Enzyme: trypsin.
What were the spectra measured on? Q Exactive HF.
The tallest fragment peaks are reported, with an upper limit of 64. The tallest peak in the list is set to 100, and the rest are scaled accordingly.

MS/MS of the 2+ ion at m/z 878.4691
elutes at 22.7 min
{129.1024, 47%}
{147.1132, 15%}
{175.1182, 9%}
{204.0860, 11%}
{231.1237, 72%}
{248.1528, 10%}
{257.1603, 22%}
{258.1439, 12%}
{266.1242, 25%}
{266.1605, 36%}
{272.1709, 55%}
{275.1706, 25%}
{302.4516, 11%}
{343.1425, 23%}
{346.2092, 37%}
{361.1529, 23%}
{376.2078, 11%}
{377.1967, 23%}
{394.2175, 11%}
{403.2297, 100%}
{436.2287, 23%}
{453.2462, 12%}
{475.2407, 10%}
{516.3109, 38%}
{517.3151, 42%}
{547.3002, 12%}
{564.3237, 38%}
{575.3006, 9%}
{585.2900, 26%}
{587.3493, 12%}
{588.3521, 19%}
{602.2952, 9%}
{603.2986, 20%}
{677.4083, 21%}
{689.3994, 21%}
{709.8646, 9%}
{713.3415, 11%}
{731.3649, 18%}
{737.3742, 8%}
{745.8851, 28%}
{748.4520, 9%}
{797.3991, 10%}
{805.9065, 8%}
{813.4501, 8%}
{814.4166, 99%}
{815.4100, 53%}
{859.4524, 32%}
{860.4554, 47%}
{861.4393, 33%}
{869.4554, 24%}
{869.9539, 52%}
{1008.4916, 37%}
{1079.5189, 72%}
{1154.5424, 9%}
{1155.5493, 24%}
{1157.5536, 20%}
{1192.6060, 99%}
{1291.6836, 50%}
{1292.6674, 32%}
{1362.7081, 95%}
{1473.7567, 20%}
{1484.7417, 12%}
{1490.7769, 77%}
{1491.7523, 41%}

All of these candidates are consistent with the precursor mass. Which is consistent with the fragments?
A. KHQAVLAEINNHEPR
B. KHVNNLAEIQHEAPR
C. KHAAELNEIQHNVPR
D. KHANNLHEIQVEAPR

Choice A, KHQAVLAEINNHEPR. Series b and y, matched ions: 16 for A, 8 for B, 7 for C and 7 for D.

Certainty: 0.99
Ions assigned:
1192.6060	y10
814.4166	y14^2
1362.7081	y12
1490.7769	y13
1079.5189	y9
272.1709	y2
869.9539	prec-NH3^2
1291.6836	y11
860.4554	b8-NH3
564.3237	b5
1008.4916	y8
266.1605	b2
861.4393	y7-H2O
745.8851	y13^2
266.1242	HQ internal
869.4554	prec-H2O^2
436.2287	HQAV internal
377.1967	b3-NH3
677.4083	b6
1473.7567	y13-NH3
547.3002	b5-NH3
1484.7417	b13
376.2078	b3-H2O
394.2175	b3
248.1528	b2-H2O
748.4520	b7
175.1182	y1
737.3742	y13-NH3^2
805.9065	y14-NH3^2